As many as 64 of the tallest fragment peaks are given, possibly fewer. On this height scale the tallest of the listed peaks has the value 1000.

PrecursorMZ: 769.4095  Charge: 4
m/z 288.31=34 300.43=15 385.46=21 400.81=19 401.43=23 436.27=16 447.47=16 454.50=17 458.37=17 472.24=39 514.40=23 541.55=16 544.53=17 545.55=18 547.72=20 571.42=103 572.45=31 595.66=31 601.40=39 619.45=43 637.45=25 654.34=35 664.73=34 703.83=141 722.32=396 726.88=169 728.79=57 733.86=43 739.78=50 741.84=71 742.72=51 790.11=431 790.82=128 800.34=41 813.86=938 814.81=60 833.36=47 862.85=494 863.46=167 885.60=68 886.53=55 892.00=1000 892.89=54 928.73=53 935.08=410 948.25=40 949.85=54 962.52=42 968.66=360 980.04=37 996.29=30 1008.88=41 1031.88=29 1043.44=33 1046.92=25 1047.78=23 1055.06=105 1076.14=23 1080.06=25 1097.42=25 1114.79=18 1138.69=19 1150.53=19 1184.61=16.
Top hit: TATESFASD(cam)PILYRPVAVALDTKGPEIR - 65%
Measured neutral mass: 3073.609 Da
Explained peaks: {"813.86": "y22+++", "862.85": "y23+++", "790.11": "y21+++", "968.66": "y26+++", "703.83": "y19+++", "1055.06": "y19++", "571.42": "y5", "800.34": "y7", "472.24": "b5-H2O", "288.31": "y2", "572.45": "y5 isotope", "637.45": "b6", "514.40": "y4"}

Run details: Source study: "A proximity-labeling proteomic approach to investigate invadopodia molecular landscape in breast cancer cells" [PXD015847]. Species sampled: Homo sapiens. BioID proximity biotinylation was used to map the in-cell neighbours of the invadopodia protein Tks5 in MDA-MB-231 breast cancer cells seeded on gelatin. Biotinylated proteins captured from cells expressing full-length Tks5-BirA*, PX-domain-deleted Tks5-BirA* (short form, not localized to invadopodia) or BirA* alone were compared by label-free quantification, with biological duplicates each injected three times. Sample details: strain: MDA-MB-231; material: cells; extract: avidin pulldown of biotinylated proteins. The peptides result from digestion with trypsin. MS used: LTQ Orbitrap Velos. Fragment m/z values are accurate only to about 0.5.